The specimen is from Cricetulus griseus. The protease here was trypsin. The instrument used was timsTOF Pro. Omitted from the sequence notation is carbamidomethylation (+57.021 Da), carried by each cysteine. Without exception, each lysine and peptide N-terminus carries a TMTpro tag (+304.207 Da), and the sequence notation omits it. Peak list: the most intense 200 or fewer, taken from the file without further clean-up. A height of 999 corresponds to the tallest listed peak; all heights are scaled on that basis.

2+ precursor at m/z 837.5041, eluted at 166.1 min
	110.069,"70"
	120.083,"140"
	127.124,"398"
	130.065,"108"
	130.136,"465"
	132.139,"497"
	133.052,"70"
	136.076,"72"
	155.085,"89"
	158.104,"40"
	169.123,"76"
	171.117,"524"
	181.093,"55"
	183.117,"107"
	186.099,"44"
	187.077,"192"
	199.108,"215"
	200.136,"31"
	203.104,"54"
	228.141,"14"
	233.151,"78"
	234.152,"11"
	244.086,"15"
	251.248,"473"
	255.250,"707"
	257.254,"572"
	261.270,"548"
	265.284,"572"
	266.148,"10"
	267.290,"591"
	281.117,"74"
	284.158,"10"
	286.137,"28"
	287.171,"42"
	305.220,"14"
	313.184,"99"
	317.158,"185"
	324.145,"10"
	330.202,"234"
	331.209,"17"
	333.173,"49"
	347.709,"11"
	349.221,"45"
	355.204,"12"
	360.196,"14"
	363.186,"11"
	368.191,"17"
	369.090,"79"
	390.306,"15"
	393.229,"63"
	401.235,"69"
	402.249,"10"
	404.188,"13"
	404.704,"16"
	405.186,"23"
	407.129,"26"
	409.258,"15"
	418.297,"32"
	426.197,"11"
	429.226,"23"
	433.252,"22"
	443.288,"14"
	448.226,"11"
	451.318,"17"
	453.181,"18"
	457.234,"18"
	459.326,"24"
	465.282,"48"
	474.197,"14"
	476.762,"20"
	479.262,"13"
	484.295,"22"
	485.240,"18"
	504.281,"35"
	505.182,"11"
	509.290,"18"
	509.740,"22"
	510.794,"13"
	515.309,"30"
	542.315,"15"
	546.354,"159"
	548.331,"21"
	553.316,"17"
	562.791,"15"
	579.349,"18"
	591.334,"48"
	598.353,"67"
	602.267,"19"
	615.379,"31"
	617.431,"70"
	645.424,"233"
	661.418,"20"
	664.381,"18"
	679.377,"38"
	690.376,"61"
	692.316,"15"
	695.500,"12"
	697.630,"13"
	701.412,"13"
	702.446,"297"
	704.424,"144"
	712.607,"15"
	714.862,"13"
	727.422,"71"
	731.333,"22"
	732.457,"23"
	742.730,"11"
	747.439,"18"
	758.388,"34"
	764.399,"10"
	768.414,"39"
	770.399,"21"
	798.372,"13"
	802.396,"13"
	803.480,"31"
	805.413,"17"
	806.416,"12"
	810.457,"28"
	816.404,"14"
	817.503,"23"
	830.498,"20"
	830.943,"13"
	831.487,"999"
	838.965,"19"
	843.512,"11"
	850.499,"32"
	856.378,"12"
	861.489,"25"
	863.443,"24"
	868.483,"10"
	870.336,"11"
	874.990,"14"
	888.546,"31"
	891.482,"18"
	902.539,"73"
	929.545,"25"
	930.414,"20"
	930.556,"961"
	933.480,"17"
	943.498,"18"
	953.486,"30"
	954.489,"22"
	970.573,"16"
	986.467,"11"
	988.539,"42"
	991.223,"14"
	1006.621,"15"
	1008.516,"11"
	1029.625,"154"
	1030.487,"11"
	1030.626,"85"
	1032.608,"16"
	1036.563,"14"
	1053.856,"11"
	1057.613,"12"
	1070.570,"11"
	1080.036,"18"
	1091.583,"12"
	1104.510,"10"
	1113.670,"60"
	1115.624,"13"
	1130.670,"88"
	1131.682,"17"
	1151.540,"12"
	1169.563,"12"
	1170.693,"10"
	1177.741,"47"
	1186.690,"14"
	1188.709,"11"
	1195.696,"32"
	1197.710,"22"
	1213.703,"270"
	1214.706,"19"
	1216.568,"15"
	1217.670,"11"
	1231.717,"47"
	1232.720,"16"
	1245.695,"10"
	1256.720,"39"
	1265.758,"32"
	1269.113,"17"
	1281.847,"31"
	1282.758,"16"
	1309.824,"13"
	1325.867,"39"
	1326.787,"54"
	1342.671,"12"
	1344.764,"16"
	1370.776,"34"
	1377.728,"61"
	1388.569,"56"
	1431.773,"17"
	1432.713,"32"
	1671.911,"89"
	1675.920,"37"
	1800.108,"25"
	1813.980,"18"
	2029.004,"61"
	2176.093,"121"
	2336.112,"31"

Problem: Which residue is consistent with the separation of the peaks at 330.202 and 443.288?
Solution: The difference is 113.086, which corresponds to leucine or isoleucine (L/I), residue mass 113.084.

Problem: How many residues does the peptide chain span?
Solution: A total of 13 residues.

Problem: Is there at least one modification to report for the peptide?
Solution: No, nothing to report.

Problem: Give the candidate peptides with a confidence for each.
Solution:
  LQVGEVVTTIPTI (prob. 99%)

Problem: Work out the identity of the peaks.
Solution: 127.124: tag reporter | 130.136: tag reporter | 132.139: tag reporter | 233.151: y2 | 234.152: y2 M+1 | 286.137: internal VGE | 330.202: y3 | 390.306: a1 | 418.297: b1 | 443.288: y4 | 546.354: b2 | 617.431: a3 | 645.424: b3 | 702.446: b4 | 831.487: b5 | 843.512: y8 | 930.556: b6 | 1029.625: b7 | 1030.626: b7 M+1 | 1130.670: b8 | 1131.682: b8 M+1 | 1213.703: b9-H2O | 1214.706: b9-H2O M+1 | 1231.717: b9 | 1232.720: b9 M+1 | 1326.787: b10-H2O

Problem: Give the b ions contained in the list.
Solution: b1, b2, b3, b4, b5, b6, b7, b8 and b9.

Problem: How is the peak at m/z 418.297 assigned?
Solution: m/z 418.297 is identified as b1, representing the first residue (L), charge 1+.

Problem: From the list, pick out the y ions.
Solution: y2, y3, y4 and y8.

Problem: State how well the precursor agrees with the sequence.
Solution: The error is 0.0 ppm relative to the theoretical m/z of 837.5041.